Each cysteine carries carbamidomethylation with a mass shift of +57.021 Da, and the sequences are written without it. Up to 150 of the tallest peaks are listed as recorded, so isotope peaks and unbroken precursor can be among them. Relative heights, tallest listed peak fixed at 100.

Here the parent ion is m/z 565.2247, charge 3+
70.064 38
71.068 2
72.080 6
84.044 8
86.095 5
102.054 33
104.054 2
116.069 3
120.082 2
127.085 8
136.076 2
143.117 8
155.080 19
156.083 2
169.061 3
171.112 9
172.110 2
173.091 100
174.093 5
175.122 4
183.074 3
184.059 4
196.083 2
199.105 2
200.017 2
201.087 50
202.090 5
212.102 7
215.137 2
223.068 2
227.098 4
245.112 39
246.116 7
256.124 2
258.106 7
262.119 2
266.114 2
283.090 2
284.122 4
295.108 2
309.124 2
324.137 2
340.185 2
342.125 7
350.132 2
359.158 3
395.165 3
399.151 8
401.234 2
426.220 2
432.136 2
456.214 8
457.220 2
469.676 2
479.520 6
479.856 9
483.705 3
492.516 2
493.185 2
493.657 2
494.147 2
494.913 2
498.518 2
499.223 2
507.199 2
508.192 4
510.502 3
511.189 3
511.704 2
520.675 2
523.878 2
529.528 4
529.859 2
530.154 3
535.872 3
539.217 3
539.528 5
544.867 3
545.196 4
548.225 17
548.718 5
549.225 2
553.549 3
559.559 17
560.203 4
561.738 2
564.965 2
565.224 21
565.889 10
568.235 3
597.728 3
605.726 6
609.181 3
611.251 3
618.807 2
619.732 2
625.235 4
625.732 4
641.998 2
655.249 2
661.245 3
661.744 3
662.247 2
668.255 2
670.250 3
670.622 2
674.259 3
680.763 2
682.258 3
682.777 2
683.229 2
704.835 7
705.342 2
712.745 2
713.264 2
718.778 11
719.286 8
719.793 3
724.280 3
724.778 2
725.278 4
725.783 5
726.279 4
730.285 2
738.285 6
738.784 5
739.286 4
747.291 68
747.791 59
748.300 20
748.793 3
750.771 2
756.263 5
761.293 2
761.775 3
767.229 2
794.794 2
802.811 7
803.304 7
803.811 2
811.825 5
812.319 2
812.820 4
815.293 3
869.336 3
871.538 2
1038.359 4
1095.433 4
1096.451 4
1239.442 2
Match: AEGPEDPEIFDPNPE with a calcium ion in place of two protons (+37.947 Da); the site is not settled [strong]
Source protein: Copper-containing nitrite reductase (aniA, I3R6L2)
Position in protein: 345-359
Protein's organism: Haloferax mediterranei
Neutral mass: 1692.652 Da
Annotation: 70.064 immonium P, 71.068 immonium P 13C, 84.044 immonium E-H2O, 86.095 immonium L/I, 102.054 immonium E, 120.082 immonium F, 173.091 a2, 174.093 a2 13C, 183.074 b2-H2O, 201.087 b2, 202.090 b2 13C, 245.112 y2, 246.116 y2 13C, 258.106 b3, 266.114 int. EGP-H2O, 284.122 int. EGP, 340.185 int. PEI, 342.125 y3-NH3, 359.158 y3, 399.151 int. GPED, 456.214 y4, 457.220 y4 13C, 479.520 y12³⁺, 479.856 y12³⁺ 13C, 511.189 int. IFD[Cation:Ca]P, 559.559 precursor-NH3³⁺, 565.224 precursor³⁺, 609.181 y5, 756.263 y6, 869.336 y7, 1095.433 y9

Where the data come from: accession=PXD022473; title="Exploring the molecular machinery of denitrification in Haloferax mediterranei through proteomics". Origin (species): Haloferax mediterranei ATCC 33500. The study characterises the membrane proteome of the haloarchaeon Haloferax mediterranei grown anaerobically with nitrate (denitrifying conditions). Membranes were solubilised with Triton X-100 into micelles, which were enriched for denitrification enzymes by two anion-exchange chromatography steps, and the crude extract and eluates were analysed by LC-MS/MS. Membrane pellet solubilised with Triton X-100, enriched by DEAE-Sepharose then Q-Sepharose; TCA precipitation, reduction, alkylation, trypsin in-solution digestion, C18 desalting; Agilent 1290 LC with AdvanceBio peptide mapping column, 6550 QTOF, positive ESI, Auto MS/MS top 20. Conditions of this sample: strain: R-4 (ATCC 33500); material: membrane fraction (detergent micelles); genotype: wild type; treatment: anaerobic with 50 mM nitrate (denitrifying); time: 6 days anaerobic incubation; medium: 20% salt water with 0.5% yeast extract; extract: Triton X-100 solubilised membrane proteins; method: reversed-phase peptide LC, positive ESI QTOF, Auto MS/MS. For digestion, trypsin was used. How were the ions fragmented? By CID.